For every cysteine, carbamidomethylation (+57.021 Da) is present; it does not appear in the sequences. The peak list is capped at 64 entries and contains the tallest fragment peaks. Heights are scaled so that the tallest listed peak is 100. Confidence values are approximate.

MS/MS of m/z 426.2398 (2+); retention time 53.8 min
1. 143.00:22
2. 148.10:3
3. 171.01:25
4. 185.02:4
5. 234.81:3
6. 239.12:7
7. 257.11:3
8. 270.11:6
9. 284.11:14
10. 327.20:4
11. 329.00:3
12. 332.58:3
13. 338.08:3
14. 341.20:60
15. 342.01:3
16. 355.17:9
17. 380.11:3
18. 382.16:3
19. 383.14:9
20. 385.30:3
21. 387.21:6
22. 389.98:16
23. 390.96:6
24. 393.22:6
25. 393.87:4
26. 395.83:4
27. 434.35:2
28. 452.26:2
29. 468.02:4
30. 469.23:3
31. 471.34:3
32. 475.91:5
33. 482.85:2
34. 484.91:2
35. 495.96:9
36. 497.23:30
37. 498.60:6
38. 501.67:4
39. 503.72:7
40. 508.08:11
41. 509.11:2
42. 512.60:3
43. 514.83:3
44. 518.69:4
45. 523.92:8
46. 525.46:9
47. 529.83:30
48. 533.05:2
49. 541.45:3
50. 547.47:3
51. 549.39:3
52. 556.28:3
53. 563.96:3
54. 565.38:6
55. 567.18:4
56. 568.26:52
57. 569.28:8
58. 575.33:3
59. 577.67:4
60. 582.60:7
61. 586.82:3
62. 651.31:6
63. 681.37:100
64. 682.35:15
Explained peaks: a2 (143.00), b2 (171.01), y2 (270.11), b3 (284.11), y6++ (341.20), b4 (355.17), y3 (383.14), b5-NH3 (452.26), y4 (497.23), b6-NH3 (565.38), y5 (568.26), y5 iso1 (569.28), y6 (681.37), y6 iso1 (682.35)
Candidate sequences:
1. AVLANIHN, very strong
Chemical formula: C37H62N12O11; Precursor error: -1.2 ppm; Explained intensity: 59%; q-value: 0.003; From protein: Homoisocitrate dehydrogenase (lys12, O14104); Protein positions: 355-362; Organism: Schizosaccharomyces pombe; Precursor neutral mass: 850.465 Da; Residues whose order the peaks leave open: A1-V2, H7-N8

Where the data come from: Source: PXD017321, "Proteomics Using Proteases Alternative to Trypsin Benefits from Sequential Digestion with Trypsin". Taxon: Schizosaccharomyces pombe OY26. The mass spectrometer used was LTQ Orbitrap Elite, with CID as the fragmentation method. MS2 resolution: low (0.5 m/z tolerance).